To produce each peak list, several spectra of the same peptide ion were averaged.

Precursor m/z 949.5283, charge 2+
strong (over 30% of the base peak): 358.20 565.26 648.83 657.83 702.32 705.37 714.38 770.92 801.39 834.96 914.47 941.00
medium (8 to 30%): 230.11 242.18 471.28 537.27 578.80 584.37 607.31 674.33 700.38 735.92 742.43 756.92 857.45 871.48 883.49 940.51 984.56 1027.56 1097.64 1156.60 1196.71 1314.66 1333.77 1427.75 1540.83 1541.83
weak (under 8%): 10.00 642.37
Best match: ALNEHHVLLEGTLLKPN
Chance of being right: 99%
Organism: Zea mays
Explained peaks: 230.11 -> y(2), 242.18 -> int LK, 358.20 -> y(3), 471.28 -> y(4), 537.27 -> a(5), 565.26 -> b(5), 578.80 -> b(10)^2, 584.37 -> y(5), 607.31 -> b(11)^2, 648.83 -> b(12)-18^2, 657.83 -> b(12)^2, 674.33 -> a(6), 702.32 -> b(6), 705.37 -> b(13)-18^2, 714.38 -> b(13)^2, 735.92 -> y(13)^2, 742.43 -> y(7), 770.92 -> b(14)^2, 801.39 -> b(7), 834.96 -> b(15)^2, 857.45 -> y(15)^2, 871.48 -> y(8), 883.49 -> b(16)^2, 914.47 -> b(8), 940.51 -> precursor-18^2, 941.00 -> precursor-17^2, 984.56 -> y(9), 1027.56 -> b(9), 1097.64 -> y(10), 1156.60 -> b(10), 1196.71 -> y(11), 1314.66 -> b(12), 1333.77 -> y(12), 1427.75 -> b(13), 1540.83 -> b(14), 1541.83 -> b(14) iso1

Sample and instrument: The specimen is from Zea mays. How were the ions fragmented? By CID.